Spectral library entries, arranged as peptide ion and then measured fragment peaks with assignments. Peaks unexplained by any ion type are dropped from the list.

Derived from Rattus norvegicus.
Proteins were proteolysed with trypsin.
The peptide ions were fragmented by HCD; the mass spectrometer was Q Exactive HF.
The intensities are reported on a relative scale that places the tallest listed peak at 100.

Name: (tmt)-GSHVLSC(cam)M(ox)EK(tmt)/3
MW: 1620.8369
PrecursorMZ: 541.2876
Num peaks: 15
110.0717 53 immonium H
230.1708 39 whole tag
256.1453 47 b_3++
305.6798 42 b_4++
362.2216 16 b_5++
376.2759 73 y_1
505.3222 30 y_2
511.2831 100 b_3
588.3556 22 y_3-CH4SO
610.3524 29 b_4
652.3558 17 y_3
723.4302 11 b_5
748.3875 17 y_4-CH4SO
835.4177 34 y_5-CH4SO
899.4146 18 y_5
Confidence in the match: very strong

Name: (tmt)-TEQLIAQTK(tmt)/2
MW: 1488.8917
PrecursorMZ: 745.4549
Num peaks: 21
230.1705 100 whole tag
303.2244 7 a_1
331.2179 20 b_1
376.2757 53 y_1
460.2599 32 b_2
477.3248 27 y_2
588.3173 34 b_3
605.3849 27 y_3
673.4058 9 a_4
676.4206 61 y_4
701.4039 45 b_4
736.4520 25 parent-H2O++
736.9477 37 parent-NH3++
789.5046 31 y_5
814.4893 41 b_5
885.5290 26 b_6
902.5831 18 y_6
1013.5997 17 b_7
1030.6580 15 y_7
1114.6194 9 b_8
1159.6924 13 y_8
Confidence in the match: very strong

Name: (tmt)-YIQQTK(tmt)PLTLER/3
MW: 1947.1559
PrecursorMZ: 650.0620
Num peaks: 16
101.0716 15 immonium Q
136.0759 35 immonium Y
175.1192 78 y_1
230.1706 100 whole tag
393.2339 22 b_1
506.3177 17 b_2
610.8762 47 b_6++
634.3795 24 b_3
644.3915 18 parent-NH3+++
711.3945 11 y_6-NH3
715.9423 12 b_8++
721.9299 17 y_10++
728.4233 30 y_6
766.4726 14 b_9++
778.4764 23 y_11++
887.5259 40 b_11++
Confidence in the match: very strong

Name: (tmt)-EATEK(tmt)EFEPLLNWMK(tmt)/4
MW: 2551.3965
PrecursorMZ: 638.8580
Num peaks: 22
120.0813 20 immonium F
159.0919 54 immonium W
183.1494 13 int. PL-CO
211.1448 10 int. PL
228.1351 6 int. LN
230.1711 19 whole tag
338.6902 6 y_3-NH3++
376.2759 100 y_1
507.3179 83 y_2
509.3070 12 b_5++
573.8257 21 b_6++
647.3577 18 b_7++
693.3994 27 y_3
702.8783 7 b_8-H2O++
711.8808 90 b_8++
760.4094 22 b_9++
790.4212 9 y_4-NH3
807.4410 28 y_4
816.9492 50 b_10++
873.4926 17 b_11++
920.5170 7 y_5
930.5135 23 b_12++
Confidence in the match: very strong

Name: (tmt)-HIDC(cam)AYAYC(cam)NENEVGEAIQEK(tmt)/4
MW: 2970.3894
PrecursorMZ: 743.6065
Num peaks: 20
110.0715 33 immonium H
136.0762 37 immonium Y
230.1706 61 whole tag
258.1085 20 int. QE
376.2761 100 y_1
378.1911 15 b_4++
413.7081 29 b_5++
495.2375 19 b_6++
505.3193 66 y_2
530.7574 27 b_7++
615.3622 26 y_3-H2O
616.3580 25 y_3-NH3
633.3773 86 y_3
746.4540 23 y_4
826.4055 29 b_5
935.3916 21 b_13++
989.4743 26 b_6
1003.5601 23 y_7
1060.5055 27 b_7
1223.5659 23 b_8
Confidence in the match: very strong

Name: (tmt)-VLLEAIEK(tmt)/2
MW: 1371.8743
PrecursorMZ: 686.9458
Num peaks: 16
230.1706 100 whole tag
301.2443 31 a_1
329.2392 61 b_1
376.2759 85 y_1
442.3241 44 b_2
505.3204 30 y_2
555.4073 26 b_3
618.4058 19 y_3
684.4518 31 b_4
689.4410 29 y_4
755.4889 25 b_5
818.4863 32 y_5
868.5749 15 b_6
931.5668 26 y_6
997.6152 11 b_7
1044.6528 38 y_7
Confidence in the match: very strong